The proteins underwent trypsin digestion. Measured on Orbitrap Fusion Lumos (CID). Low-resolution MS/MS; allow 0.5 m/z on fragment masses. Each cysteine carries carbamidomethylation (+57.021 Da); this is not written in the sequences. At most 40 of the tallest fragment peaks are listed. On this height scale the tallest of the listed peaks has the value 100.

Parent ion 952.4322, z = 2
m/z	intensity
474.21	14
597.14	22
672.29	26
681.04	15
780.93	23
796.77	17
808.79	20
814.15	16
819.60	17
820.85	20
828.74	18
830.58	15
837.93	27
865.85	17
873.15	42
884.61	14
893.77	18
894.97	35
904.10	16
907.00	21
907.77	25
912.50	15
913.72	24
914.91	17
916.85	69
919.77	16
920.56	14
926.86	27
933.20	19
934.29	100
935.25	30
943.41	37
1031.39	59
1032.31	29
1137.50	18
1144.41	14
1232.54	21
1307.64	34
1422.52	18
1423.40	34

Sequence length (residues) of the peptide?
The peptide is 17 residues long.

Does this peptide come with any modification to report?
No reportable modification.

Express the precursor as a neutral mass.
1902.850 Da, i.e. (m/z − 1.00728) × 2.

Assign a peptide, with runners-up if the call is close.
1) ATDGHDYICAQTPTPTR (almost certain, 99%)

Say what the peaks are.
m/z 474.21: y4
m/z 672.29: y6
m/z 1031.39: y9
m/z 1144.41: y10
m/z 1307.64: y11
m/z 1422.52: y12
m/z 808.79: y14++
m/z 916.85: y16++
m/z 597.14: b6
m/z 873.15: b8
m/z 1232.54: b11
m/z 943.41: p-H2O++
m/z 1032.31: y9 isotope

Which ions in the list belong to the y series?
y4, y6, y9, y10, y11, y12, y14 and y16.

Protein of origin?
Uncharacterized protein (PIBRA_LOCUS324, A0A9P0SHD0, Pieris brassicae), residues 166 to 182; it is shared, with other genes numbering 1.